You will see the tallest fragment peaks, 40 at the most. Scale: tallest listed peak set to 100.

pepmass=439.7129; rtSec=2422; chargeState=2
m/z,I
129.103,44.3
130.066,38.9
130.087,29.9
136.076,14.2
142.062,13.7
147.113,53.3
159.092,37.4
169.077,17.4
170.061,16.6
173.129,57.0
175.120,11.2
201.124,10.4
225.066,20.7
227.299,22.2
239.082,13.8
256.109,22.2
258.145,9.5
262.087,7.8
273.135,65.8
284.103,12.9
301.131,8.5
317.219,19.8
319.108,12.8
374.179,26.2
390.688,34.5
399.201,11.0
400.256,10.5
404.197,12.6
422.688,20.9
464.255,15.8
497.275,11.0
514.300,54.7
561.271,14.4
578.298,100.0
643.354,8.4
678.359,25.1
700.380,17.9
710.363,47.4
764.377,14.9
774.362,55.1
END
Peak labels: y1 +K = 147.113; y3 +GI = 317.219; y4 +M[Oxidation] = 464.255; y5 +N = 578.298; y6 +W = 764.377; b2 +NW = 301.131; y1-H2O = 129.103; y1-NH3 = 130.087; y4-CH4SO = 400.256; y5-CH4SO = 514.300; y5-NH3 = 561.271; y6-CH4SO = 700.380; y6-NH3^2+ = 374.179; b2-NH3 = 284.103; a2 = 273.135; internal-NM[Oxidation]G = 319.108; imm. W = 159.092
Best candidate: NWNM[Oxidation]GIK
Assignment confidence: 99%
Other candidates: none found
Modifications: oxidation on M4
Elemental formula: C38H59N11O11S
Mass error: -0.4 ppm
Share of listed intensity explained: 52%
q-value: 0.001
Protein match: Phospholipase D alpha 1 (PLDALPHA1, Q38882)
Species: Arabidopsis thaliana

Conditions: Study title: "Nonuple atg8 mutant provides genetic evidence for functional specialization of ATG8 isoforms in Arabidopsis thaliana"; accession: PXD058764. Biological source: Arabidopsis thaliana. The study tests whether the nine ATG8 isoforms of Arabidopsis thaliana have specialised functions, using a nonuple atg8 mutant complemented with single isoforms. Proximity labelling proteomics (TurboID fused to ATG8A or ATG8H, with TurboID alone as control) in seedlings under nitrogen starvation or control medium identifies isoform-specific interactors. Recorded for this sample: strain: Col-0; material: seedlings, 7-day-old; extract: streptavidin pull-down of biotinylated proteins, on-bead trypsin digest. Protease used: trypsin. Instrument = Orbitrap Exploris 480; fragmentation = HCD.